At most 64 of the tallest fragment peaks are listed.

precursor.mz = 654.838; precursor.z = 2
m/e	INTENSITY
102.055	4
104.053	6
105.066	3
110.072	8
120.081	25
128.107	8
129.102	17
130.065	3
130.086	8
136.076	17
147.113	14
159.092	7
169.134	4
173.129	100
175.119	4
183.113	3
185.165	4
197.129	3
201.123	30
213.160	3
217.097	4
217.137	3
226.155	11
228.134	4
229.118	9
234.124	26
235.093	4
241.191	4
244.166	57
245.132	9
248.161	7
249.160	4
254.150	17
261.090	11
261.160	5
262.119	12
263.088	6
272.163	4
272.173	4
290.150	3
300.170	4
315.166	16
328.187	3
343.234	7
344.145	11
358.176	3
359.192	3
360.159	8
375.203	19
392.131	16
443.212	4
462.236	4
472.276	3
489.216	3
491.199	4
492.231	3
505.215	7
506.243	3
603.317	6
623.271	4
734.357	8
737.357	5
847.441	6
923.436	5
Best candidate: SINFLMMEVPK - confident
Molecular formula: C59H97N13O16S2 | Matched intensity: 76% | Stretches of unproven order: S1-I2
Marked peaks:
* 147.113 = y1
* 244.166 = y2
* 343.234 = y3
* 472.276 = y4
* 603.317 = y5
* 734.357 = y6
* 847.441 = y7
* 201.123 = b2
* 315.166 = b3
* 462.236 = b4
* 129.102 = y1-H2O
* 130.086 = y1-NH3
* 226.155 = y2-H2O
* 183.113 = b2-H2O
* 173.129 = a2
* 169.134 = int. VP-CO
* 197.129 = int. VP
* 217.137 = int. LM-CO
* 228.134 = int. IN
* 229.118 = int. EV
* 234.124 = int. NF-CO
* 235.093 = int. MM-CO
* 245.132 = int. LM
* 261.090 = int. ME
* 261.160 = int. FL
* 262.119 = int. NF
* 263.088 = int. MM
* 360.159 = int. MEV
* 375.203 = int. INF
* 392.131 = int. MME
* 491.199 = int. MMEV
* 505.215 = int. LMME
* 506.243 = int. NFLM
* 102.055 = Imm-E
* 104.053 = Imm-M
* 120.081 = Imm-F

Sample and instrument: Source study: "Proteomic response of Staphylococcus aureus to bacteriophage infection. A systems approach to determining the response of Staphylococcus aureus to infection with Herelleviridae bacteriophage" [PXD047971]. Sample species: Staphylococcus aureus. Sample details: strain: SA191REV (sequence type 239); material: cells; medium: LB. Digestion protease: trypsin. Source instrument: Q Exactive HF.